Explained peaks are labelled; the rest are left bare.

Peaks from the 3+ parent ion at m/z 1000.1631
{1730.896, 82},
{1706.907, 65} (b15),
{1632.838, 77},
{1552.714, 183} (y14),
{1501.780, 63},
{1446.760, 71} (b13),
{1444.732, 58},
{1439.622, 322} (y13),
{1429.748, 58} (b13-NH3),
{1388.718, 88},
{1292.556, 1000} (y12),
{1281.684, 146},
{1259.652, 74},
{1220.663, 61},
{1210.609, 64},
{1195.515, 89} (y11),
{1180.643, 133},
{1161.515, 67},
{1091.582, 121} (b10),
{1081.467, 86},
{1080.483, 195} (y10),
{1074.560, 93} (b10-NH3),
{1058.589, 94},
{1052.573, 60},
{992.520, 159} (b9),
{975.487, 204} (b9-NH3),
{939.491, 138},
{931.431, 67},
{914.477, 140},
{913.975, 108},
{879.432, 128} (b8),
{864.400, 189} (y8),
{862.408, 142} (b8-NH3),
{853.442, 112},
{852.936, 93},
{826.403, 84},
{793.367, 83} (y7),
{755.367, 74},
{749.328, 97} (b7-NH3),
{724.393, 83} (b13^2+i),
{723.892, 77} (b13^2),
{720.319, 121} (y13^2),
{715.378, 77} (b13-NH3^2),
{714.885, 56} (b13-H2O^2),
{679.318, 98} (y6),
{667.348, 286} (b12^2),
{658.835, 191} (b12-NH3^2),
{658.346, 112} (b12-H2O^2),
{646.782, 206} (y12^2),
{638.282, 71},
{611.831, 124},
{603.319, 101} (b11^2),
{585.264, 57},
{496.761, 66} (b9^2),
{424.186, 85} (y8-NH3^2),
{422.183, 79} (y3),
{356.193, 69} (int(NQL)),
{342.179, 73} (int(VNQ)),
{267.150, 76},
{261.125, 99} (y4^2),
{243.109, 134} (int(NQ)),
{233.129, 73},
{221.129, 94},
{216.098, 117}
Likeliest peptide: QGIDTHNIIVNQLLFPDTDANGTVSC(cam)R
Certainty: very high, 99%
Modifications: carbamidomethylation on C26 | Calculated mass: 2997.4614 Da | Mass error: +2.0 ppm | Matched intensity: 67% | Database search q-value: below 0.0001 | Neutral mass: 2997.467 Da | Order not shown by the fragments: Q1-I8, T18-D19, G22-T23, S25-R27

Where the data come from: The protease used was trypsin. Fragmentation method: HCD.